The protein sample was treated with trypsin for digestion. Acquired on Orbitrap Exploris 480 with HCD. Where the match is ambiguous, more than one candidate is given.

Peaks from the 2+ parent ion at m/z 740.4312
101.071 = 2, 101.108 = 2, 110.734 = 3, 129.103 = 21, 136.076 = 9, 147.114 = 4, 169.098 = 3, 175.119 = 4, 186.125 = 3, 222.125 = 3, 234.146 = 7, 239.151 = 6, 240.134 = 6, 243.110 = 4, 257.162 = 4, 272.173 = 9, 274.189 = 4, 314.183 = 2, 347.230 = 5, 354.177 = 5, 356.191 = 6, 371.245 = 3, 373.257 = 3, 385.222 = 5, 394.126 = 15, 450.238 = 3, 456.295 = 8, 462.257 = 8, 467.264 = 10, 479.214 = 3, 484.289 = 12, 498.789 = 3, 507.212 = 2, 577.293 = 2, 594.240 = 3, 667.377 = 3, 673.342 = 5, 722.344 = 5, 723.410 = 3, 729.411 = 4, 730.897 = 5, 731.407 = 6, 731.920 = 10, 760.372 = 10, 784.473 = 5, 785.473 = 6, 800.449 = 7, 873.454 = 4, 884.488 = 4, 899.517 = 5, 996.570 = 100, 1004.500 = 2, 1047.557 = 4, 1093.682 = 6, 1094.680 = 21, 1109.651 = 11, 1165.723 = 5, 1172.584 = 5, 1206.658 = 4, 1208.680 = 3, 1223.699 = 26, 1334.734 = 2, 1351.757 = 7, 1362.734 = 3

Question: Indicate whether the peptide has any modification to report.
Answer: Negative.

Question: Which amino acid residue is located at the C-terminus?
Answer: The residue is arginine (R).

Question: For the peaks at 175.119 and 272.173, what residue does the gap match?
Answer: The residue matching the gap of 97.054 is proline (P), residue mass 97.053.

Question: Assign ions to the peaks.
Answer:
y1+: 175.119
y2+: 272.173
y3+: 371.245
y6+: 729.411
y7+: 800.449
y8+: 899.517
y9+: 996.570
y9++: 498.789
y10+: 1109.651
y11+: 1223.699
y12+: 1351.757
b2+: 257.162
b4+: 484.289
b11+: 1208.680
y12-NH3+: 1334.734
b2-H2O+: 239.151
b2-NH3+: 240.134
b3-NH3+: 354.177
b4-NH3+: 467.264
a1+: 101.108
a4+: 456.295
precursor-NH3++: 731.920
QN internal: 243.110
immonium Q: 101.071

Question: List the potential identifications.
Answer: {"KQNLPVANMIVPR": "high"}

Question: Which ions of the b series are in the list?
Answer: b2, b4 and b11.

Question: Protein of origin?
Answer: 2,3-bisphosphoglycerate-independent phosphoglycerate mutase (apgM, Q6LXB3, Methanococcus maripaludis), residues 209 to 221.

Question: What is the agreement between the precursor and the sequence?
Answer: The theoretical m/z is 740.4269, which gives an error of +5.9 ppm.